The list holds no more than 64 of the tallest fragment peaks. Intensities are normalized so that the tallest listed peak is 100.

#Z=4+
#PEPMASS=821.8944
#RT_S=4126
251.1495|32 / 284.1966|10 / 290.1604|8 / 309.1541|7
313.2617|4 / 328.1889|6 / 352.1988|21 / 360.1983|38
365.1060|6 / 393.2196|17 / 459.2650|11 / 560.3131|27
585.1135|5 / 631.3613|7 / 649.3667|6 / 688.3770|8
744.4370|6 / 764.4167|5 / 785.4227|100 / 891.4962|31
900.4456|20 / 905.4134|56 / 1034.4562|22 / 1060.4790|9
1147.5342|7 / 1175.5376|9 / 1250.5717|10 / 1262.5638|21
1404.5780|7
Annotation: 360.1983 (y3 +ANR); 459.2650 (y4 +V); 560.3131 (y5 +T); 688.3770 (y6 +Q); 785.4227 (y7 +P); 393.2196 (y7^2+); 900.4456 (y8 +D); 1060.4790 (y9 +C[+57.0215]); 1404.5780 (y12 +DDN); 251.1495 (b2 +HL); 352.1988 (b3 +T); 649.3667 (b6 +PVT); 891.4962 (b8 +LE); 631.3613 (b6-H2O); 744.4370 (b7-H2O)
Sequence: HLTPVTLELGGKNPC[+57.0215]YVDDNC[+57.0215]DPQTVANR selected as M+1 - highly likely
Modified residues: carbamidomethylation on C15 and carbamidomethylation on C21
Calculated monoisotopic mass: 3282.5398 Da
Intensity explained: 66%
Precursor neutral mass: 3283.548 Da (M+1 peak)
Residues the ladder does not order: H1-L2, P4-T6, L7-E8, L9-V17, D18-N20, A27-R29

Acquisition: The sample under study is from Homo sapiens. Extracellular vesicles isolated from macrophage culture supernatants, digested and analysed by LC-MS/MS on a Q Exactive. The sample: material: extracellular vesicles from monocyte-derived macrophages. enzyme=trypsin. Frag. method: HCD.